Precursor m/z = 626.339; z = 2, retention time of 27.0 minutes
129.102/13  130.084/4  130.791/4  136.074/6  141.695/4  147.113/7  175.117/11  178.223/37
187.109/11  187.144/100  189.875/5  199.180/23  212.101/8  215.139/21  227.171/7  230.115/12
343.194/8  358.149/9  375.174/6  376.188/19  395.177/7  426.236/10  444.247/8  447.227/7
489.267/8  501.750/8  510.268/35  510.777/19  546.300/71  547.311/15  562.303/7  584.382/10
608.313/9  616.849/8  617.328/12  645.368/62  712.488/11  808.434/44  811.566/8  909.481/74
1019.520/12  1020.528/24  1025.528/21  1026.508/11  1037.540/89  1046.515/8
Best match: TIQTYVGLSNR
Confidence: 99%
PTMs: none
Share of listed intensity explained: 69%
Order not fixed by the main ion series: T1-I2, G7-L8, S9-N10
Matched peaks: Y immonium (136.07) | y1 (175.12) | a2 (187.14) | internal-QT-H2O (212.10) | b2 (215.14) | internal-QT (230.12) | b3 (343.19) | y3 (376.19) | b4-H2O (426.24) | b4 (444.25) | y9-H2O(2+) (510.27) | y5 (546.30) | parent-H2O(2+) (617.33) | y6 (645.37) | y7 (808.43) | y8 (909.48) | y9-H2O (1019.52) | y9-NH3 (1020.53) | y9 (1037.54)

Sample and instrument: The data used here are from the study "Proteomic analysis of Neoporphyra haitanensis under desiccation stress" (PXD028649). The material is from Pyropia haitanensis. Sample conditions: material: thalli; treatment: desiccation to 5% relative water content. Proteins were cut into peptides with trypsin. Acquisition details: instrument Orbitrap Fusion Lumos, fragmentation HCD.